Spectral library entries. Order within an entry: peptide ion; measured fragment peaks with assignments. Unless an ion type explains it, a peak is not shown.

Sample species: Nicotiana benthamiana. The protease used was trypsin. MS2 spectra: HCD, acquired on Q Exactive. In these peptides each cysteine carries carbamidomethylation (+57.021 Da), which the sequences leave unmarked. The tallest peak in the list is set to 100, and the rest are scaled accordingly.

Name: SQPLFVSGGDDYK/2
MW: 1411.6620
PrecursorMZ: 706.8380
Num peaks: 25
183.15 48 internal-PL-CO
187.11 7 internal-VS
188.10 5 a2
199.07 14 b2-NH3
211.14 41 internal-PL
216.10 62 b2
219.15 7 internal-FV-CO
233.16 17 internal-LF-CO
247.14 8 internal-FV
261.16 8 internal-LF
310.18 18 y2
313.15 7 b3
358.21 32 internal-PLF
425.20 5 y3
457.28 11 internal-PLFV
597.25 6 y5
599.29 32 y11++
654.27 20 y6
741.30 65 y7
840.37 52 y8
856.42 12 b9-NH3
987.44 78 y9
1100.53 19 y10
1179.56 6 y11-H2O
1197.58 100 y11
Match confidence: firm

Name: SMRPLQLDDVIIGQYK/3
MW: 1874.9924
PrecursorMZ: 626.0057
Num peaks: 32
183.15 21 internal-PL-CO
186.09 11 internal-GQ
191.08 12 a2
199.18 72 internal-II-CO
201.12 20 internal-LD-CO
211.14 13 internal-PL
227.17 19 internal-II
229.12 8 internal-LD
299.17 16 internal-IGQ
310.17 23 y2
344.14 12 internal-LDD
349.15 7 internal-GQY
357.19 15 b6++
375.18 19 b3
495.25 71 y4
528.76 12 b9++
557.32 9 a5
585.32 41 b5
608.34 88 y5
713.37 62 b6
721.42 69 y6
820.49 8 y7
826.46 12 b7
935.51 16 y8
941.49 12 b8
1050.54 22 y9
1056.51 100 b9
1138.57 14 b10-NH3
1155.59 35 b10
1163.63 8 y10
1268.66 12 b11
1269.67 12 b11 M+1
Match confidence: firm

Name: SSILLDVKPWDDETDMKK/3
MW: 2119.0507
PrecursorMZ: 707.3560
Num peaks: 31
173.13 14 internal-SI-CO
175.07 13 b2
199.18 16 internal-IL-CO
201.12 9 internal-SI
227.17 13 internal-IL
228.17 12 internal-VK
229.12 8 internal-LD
270.14 51 b3-H2O
275.21 6 y2
288.15 34 b3
342.20 21 internal-LLD
343.20 6 internal-DVK
383.23 6 b4-H2O
401.24 15 b4
406.25 10 y3
441.27 5 internal-LLDV
570.32 5 b10++
622.32 5 y5
632.78 14 y10++
696.83 18 y11++
746.36 18 y12++
751.36 5 y6
803.87 22 y13++
851.40 4 y14-H2O++
860.42 38 y14++
866.38 10 y7
916.96 37 y15++
973.50 10 y16++
981.41 9 y8
1246.54 7 y10-H2O
1264.55 100 y10
Match confidence: firm

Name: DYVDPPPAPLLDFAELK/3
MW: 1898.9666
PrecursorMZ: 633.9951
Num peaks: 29
169.10 9 internal-PA
183.15 30 internal-PL-CO
195.11 6 internal-PP
211.14 23 internal-PL
213.09 9 internal-DP
251.10 100 a2
260.20 28 y2
263.10 9 internal-DF
266.15 13 internal-PPA
279.10 45 b2
324.23 6 internal-PLL
363.20 44 internal-PPPA
378.17 9 b3
460.27 8 y4
493.19 9 b4
523.30 24 y9++
590.25 16 b5
607.34 23 y5
655.87 37 y12++
687.30 15 b6
704.40 23 y13++
722.37 21 y6
802.44 8 y15-H2O++
835.45 40 y7
855.39 16 b8
948.53 9 y8
1045.59 39 y9
1213.69 21 y11
1310.73 10 y12
Match confidence: firm